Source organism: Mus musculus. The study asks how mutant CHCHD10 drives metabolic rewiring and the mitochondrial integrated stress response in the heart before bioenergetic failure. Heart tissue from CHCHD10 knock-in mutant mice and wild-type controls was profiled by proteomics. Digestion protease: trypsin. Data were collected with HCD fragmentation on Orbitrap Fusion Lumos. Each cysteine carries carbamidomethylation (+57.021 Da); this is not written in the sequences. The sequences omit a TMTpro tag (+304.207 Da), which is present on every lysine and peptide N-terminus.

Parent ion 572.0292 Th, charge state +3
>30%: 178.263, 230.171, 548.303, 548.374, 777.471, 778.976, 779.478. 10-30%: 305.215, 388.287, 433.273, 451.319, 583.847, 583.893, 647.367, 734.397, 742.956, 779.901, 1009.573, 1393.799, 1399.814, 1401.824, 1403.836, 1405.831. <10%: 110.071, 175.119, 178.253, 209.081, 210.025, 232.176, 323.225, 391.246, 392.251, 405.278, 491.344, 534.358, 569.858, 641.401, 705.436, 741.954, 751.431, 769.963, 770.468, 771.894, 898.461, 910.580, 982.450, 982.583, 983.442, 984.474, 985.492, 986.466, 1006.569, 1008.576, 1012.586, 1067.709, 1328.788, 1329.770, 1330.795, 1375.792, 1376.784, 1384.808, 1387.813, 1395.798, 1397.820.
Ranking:
#1 QDVSKPK (almost certain)
Molecular formula: C58[13C]21H135N13[15N]6O21 | Mass error: +3.0 ppm | Share of listed intensity explained: 27% | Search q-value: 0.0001 | Protein: Lipid droplet-associated hydrolase (Ldah, Q8BVA5) | Protein positions: 38-44 | Protein's organism: Mus musculus | Observed mass: 1713.066 Da | Residues whose order the peaks leave open: none
Peak identities: 451.319 = y1; 548.374 = y2; 1067.709 = y4; 534.358 = y4++; 583.893 = y5++; 641.401 = y6++; 433.273 = b1; 548.303 = b2; 647.367 = b3; 734.397 = b4; 583.847 = b5++; 405.278 = a1; 305.215 = whole tag